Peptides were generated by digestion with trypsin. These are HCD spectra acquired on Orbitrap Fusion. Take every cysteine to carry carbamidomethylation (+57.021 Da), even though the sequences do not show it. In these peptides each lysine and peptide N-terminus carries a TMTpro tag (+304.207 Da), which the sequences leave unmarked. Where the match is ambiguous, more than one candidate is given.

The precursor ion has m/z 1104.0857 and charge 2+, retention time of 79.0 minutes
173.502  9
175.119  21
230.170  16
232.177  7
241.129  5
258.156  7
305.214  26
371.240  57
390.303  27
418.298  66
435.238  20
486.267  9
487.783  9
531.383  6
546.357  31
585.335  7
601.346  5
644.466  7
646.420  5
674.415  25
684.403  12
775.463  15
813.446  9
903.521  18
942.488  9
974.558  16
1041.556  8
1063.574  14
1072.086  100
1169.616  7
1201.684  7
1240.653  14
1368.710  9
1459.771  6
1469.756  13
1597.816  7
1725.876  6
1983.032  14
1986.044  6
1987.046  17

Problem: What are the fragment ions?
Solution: 175.12 y1, 258.16 y2-CH4SO, 305.21 intact tag, 371.24 y3-CH4SO, 390.30 a1, 418.30 b1, 435.24 y3, 486.27 y4-CH4SO, 546.36 b2, 585.34 y5-CH4SO, 646.42 a3, 674.42 b3, 684.40 y6-CH4SO, 775.46 b4, 813.45 y7-CH4SO, 903.52 b5, 942.49 y8-CH4SO, 974.56 b6, 1041.56 y9-CH4SO, 1072.09 parent-CH4SO^2, 1169.62 y10-CH4SO, 1201.68 b8, 1240.65 y11-CH4SO, 1368.71 y12-CH4SO, 1459.77 b10, 1469.76 y13-CH4SO, 1597.82 y14-CH4SO, 1725.88 y15-CH4SO

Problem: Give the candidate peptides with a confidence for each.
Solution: LQQTQAQVEEVVDIM(ox)R [high]

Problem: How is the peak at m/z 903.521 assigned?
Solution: m/z 903.521 is assigned as b5, that is, the first 5 residues (LQQTQ), charge 1+.

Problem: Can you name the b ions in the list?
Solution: b1, b2, b3, b4, b5, b6, b8 and b10.